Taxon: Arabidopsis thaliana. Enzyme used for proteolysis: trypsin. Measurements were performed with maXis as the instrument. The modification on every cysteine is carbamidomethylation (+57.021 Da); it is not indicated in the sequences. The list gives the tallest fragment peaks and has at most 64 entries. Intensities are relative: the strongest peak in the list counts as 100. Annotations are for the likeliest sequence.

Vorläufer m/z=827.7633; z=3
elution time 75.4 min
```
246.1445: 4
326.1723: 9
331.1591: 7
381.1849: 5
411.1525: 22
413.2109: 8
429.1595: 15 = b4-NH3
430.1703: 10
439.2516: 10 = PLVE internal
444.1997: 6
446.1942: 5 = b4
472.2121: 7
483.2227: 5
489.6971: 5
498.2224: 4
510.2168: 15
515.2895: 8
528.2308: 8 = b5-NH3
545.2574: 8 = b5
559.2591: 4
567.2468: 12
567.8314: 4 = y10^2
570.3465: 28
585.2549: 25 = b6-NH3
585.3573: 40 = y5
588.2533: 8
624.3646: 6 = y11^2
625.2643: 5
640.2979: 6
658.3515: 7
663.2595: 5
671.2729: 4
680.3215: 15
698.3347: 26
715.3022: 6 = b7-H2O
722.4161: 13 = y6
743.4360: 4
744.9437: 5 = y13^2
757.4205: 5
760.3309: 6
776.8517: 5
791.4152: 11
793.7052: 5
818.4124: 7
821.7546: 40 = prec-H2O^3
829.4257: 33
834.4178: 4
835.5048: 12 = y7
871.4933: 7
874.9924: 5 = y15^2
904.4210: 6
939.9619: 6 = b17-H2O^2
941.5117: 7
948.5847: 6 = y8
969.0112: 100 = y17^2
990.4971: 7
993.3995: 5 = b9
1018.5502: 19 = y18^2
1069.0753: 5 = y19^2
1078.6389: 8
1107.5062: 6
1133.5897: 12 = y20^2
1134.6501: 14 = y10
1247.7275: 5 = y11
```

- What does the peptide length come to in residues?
  Number of residues: 22.

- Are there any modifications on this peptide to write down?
  No, nothing to report.

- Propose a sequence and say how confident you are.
  QSETVGMEMQLLGELLHPLVEK
Est. probability: 99%
Other candidates: nothing close